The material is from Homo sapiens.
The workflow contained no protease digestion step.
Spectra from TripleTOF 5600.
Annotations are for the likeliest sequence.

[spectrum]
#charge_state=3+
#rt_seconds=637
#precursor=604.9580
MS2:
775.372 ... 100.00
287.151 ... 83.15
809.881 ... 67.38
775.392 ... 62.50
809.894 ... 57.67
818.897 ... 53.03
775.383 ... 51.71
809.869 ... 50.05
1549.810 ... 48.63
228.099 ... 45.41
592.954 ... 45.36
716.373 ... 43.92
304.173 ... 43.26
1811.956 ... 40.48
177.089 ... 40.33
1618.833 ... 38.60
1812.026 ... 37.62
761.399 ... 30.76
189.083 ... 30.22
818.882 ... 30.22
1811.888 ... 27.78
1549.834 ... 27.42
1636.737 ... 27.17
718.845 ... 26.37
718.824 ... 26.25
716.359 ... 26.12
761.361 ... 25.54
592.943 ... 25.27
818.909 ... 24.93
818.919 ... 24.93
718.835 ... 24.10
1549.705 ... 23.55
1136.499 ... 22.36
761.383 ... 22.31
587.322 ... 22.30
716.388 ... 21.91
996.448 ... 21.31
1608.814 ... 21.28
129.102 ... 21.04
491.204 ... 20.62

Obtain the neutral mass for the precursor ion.
By the relation M = (m/z − 1.00728) × 3, M is 1811.852 Da.

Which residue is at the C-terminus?
It is glycine (G).

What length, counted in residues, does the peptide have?
It contains 17 residues.

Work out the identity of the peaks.
177.09 y2, 996.45 y10, 304.17 b2, 587.32 b5, 716.37 b6, 1136.50 b10, 718.84 b13(2+), 1549.71 b14, 775.37 b14(2+), 1636.74 b15, 818.90 b15(2+), 287.15 b2-17, 809.88 b15-18(2+)

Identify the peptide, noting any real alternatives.
1. FRPVSETCTDRSGISTG | 99%

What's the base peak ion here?
At m/z 775.372: b14(2+), corresponding to the first 14 residues (FRPVSETCTDRSGI), charge 2+.